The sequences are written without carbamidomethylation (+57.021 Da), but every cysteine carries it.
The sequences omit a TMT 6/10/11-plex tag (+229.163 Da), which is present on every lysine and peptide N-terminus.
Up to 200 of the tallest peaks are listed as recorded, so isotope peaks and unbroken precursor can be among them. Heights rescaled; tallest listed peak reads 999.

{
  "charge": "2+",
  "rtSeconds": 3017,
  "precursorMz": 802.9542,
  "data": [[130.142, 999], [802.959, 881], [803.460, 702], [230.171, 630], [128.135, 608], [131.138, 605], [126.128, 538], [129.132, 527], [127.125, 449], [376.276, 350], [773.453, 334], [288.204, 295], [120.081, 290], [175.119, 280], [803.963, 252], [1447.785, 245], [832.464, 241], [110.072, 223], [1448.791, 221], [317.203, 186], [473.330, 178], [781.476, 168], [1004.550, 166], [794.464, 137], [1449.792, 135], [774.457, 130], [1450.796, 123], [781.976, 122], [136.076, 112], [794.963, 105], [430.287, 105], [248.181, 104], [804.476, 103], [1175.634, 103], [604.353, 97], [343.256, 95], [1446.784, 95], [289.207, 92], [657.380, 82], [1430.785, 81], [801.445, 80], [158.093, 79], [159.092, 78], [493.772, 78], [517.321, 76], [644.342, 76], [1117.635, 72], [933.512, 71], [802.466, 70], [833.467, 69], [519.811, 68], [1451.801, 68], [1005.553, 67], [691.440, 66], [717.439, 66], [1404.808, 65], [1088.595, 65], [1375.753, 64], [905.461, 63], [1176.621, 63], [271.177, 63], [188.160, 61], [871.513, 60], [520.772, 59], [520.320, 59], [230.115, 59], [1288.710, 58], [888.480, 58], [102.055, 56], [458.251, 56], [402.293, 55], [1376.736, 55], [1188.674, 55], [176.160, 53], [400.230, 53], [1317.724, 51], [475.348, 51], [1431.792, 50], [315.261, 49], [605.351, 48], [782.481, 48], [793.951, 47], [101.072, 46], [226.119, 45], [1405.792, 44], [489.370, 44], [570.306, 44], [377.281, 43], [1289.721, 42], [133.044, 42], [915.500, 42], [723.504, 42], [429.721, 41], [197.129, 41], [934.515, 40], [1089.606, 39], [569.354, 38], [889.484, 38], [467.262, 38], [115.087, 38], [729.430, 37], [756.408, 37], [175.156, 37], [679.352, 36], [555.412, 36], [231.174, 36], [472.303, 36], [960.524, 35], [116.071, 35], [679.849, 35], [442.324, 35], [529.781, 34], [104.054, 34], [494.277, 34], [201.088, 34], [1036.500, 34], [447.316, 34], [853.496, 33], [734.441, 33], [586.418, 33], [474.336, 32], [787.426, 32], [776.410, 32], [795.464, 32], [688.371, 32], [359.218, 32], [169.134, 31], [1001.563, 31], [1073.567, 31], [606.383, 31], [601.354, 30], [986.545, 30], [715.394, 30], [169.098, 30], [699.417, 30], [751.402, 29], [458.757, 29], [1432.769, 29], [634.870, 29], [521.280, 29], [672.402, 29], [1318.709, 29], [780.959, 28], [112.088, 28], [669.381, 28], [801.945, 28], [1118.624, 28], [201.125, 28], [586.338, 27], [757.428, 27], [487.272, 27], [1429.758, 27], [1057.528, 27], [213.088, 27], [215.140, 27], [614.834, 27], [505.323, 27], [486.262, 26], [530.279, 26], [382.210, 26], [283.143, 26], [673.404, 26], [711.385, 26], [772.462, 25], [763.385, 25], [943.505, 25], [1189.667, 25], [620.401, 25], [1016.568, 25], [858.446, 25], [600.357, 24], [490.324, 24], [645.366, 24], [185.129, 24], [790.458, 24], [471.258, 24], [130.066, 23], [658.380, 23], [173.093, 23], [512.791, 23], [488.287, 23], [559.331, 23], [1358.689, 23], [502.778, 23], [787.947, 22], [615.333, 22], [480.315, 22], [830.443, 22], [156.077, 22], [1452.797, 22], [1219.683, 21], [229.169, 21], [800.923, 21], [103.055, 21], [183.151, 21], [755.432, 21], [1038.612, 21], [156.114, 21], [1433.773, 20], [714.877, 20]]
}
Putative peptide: SLSSLDTALAELR
Estimated confidence: probable
Other contenders: none in contention
PTMs: only the fixed ones | Formula: C66[13C]4H122N17[15N]O24 | Calculated monoisotopic mass: 1603.8984 Da | Order taken from the database: none
Explained peaks:
* 130.14 = reporter
* 802.96 = prec²⁺
* 803.46 = prec²⁺ iso1
* 230.17 = whole tag
* 128.14 = reporter
* 131.14 = reporter
* 126.13 = reporter
* 129.13 = reporter
* 127.13 = reporter
* 773.45 = y7
* 288.20 = y2
* 175.12 = y1
* 803.96 = prec²⁺ iso2
* 832.46 = b6
* 317.20 = b1
* 1004.55 = b8
* 774.46 = y7 iso1
* 430.29 = b2
* 1175.63 = y11
* 604.35 = b4
* 289.21 = y2 iso1
* 1430.79 = b12
* 158.09 = y1-NH3
* 517.32 = b3
* 1117.64 = b9
* 933.51 = b7
* 833.47 = b6 iso1
* 1005.55 = b8 iso1
* 717.44 = b5
* 1088.60 = y10
* 271.18 = y2-NH3
* 1288.71 = y12
* 888.48 = y8
* 102.06 = immonium E
* 402.29 = a2
* 1188.67 = b10
* 1317.72 = b11
* 1431.79 = b12 iso1
* 605.35 = b4 iso1
* 793.95 = prec-H2O²⁺
* 1289.72 = a11
* 915.50 = b7-H2O
* 934.52 = b7 iso1
* 1089.61 = y10 iso1
* 889.48 = y8 iso1
* 231.17 = whole tag iso1
* 1001.56 = y9
* 986.55 = b8-H2O
* 672.40 = y6
* 112.09 = immonium R-NH3
* 586.34 = b4-H2O
* 673.40 = y6 iso1
* 1189.67 = b10 iso1
* 471.26 = y4-NH3
* 488.29 = y4

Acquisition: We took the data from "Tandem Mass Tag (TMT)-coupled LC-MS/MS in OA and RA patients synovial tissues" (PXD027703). Sample species: Homo sapiens. Sample details: run type: fraction series; material: synovial tissue; mixed groups: rheumatoid arthritis pools and osteoarthritis pools; extract: high pH reversed-phase peptide fraction. Proteins were cut into peptides with trypsin. Fragmentation was carried out by HCD, with Q Exactive as the instrument.